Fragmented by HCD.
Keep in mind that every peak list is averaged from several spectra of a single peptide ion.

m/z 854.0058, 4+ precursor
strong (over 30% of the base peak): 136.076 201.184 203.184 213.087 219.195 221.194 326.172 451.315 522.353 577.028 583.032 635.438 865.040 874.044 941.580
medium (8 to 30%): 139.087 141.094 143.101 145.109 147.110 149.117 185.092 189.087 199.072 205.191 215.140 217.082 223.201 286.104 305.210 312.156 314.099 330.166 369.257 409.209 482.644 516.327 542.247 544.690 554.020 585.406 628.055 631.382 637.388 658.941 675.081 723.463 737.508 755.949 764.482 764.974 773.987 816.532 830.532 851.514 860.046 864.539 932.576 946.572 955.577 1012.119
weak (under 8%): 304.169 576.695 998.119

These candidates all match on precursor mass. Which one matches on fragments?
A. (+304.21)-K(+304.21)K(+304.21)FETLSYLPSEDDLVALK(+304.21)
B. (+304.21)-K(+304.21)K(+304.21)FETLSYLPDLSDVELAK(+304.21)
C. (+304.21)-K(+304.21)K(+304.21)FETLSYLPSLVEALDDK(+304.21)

The answer is B. Matches (b and y ions) = 18 for A, 20 for B and 17 for C.

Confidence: high, 99%
Annotated peaks: 451.315 -> y1+ | 522.353 -> y2+ | 635.438 -> y3+ | 764.482 -> y4+ | 737.508 -> b1+ | 369.257 -> b1++ | 585.406 -> b2++ | 658.941 -> b3++ | 723.463 -> b4++ | 482.644 -> b4+++ | 773.987 -> b5++ | 516.327 -> b5+++ | 830.532 -> b6++ | 554.020 -> b6+++ | 874.044 -> b7++ | 583.032 -> b7+++ | 955.577 -> b8++ | 637.388 -> b8+++ | 1012.119 -> b9++ | 675.081 -> b9+++ | 764.974 -> b5-H2O++ | 865.040 -> b7-H2O++ | 946.572 -> b8-H2O++ | 185.092 -> PD-CO internal | 213.087 -> PD internal | 215.140 -> TL internal | 326.172 -> LPD internal | 136.076 -> Imm-Y | 305.210 -> tag ion